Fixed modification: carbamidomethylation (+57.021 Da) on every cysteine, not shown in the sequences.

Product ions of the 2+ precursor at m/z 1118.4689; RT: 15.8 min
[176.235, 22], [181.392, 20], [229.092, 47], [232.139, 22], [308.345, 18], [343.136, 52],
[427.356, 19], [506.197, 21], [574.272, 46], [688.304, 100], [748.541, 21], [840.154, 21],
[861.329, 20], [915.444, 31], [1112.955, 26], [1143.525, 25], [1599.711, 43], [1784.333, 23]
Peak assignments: 232.139 = y2 | 574.272 = y5 | 688.304 = y6 | 915.444 = y8 | 1143.525 = y10 | 1599.711 = y14 | 229.092 = b2 | 343.136 = b3 | 506.197 = b4
Sequence: NNNYMNNNNNNNINNNNGR
Reliability: firm
Modifications: none | Error: +0.6 ppm | Explained intensity: 67% | Backbone bonds with an ion: 9 of 18 | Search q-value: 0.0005

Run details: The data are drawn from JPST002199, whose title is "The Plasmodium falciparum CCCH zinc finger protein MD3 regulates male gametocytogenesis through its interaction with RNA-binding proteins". Experimental condition: organism: Plasmodium falciparum. Proteolysis was carried out with trypsin. The experiment used HCD for fragmentation.